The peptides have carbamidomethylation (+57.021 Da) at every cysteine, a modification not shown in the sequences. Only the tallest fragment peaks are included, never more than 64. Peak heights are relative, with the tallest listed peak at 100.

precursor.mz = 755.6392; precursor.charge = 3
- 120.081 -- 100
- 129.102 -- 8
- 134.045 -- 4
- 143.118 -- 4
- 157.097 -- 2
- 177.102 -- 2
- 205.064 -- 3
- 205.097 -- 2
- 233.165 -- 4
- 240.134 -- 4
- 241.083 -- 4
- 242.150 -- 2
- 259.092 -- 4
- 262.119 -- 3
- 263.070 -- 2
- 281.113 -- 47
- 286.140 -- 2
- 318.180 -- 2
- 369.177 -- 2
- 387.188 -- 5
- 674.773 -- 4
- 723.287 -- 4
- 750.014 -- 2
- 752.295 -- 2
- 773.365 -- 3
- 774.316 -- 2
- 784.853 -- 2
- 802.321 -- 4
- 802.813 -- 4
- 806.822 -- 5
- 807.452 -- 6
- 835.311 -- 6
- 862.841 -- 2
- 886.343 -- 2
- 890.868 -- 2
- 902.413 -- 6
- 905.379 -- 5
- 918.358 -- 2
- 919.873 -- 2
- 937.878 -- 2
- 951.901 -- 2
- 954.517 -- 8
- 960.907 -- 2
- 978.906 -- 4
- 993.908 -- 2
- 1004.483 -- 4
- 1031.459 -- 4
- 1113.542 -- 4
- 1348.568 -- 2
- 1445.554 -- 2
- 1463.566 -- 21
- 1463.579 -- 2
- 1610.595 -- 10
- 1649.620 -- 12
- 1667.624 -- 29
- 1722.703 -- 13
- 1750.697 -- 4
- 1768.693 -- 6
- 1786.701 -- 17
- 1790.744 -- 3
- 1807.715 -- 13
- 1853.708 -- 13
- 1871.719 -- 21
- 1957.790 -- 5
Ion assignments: {"120.08": "imm. F", "134.05": "y1", "177.10": "GF-CO internal", "205.06": "M(+15.99)G internal", "205.10": "GF internal", "240.13": "b2-H2O", "241.08": "EE-H2O internal", "259.09": "EE internal", "262.12": "GFG internal", "263.07": "DM(+15.99) internal", "281.11": "y2", "318.18": "FGL internal", "369.18": "b3-H2O", "387.19": "b3", "674.77": "b11(2+)", "723.29": "b12-H2O(2+)", "773.37": "b6", "902.41": "b7", "1031.46": "b8", "1445.55": "b12-H2O", "1463.57": "b12", "1610.60": "b13", "1649.62": "b14-H2O", "1667.62": "b14", "1750.70": "b15-CH4SO", "1807.72": "b16-CH4SO", "1853.71": "b16-H2O", "1871.72": "b16"}
Top candidate: KEEKEEEESDDDM(+15.99)GFGLFD - 0.99
PTMs: oxidation on M13 | Calculated mass: 2263.8951 Da | Precursor error: +0.3 ppm | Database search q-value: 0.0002 | Protein's organism: Trichoplusia ni | Stretches of unproven order: K1-E3, K4-E6, S9-D11, F15-G16

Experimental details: Species listed for the study: Spodoptera frugiperda and Trichoplusia ni. Digestion protease: trypsin. Where isotope peaks gave a fragment's charge, it was converted to its singly charged m/z.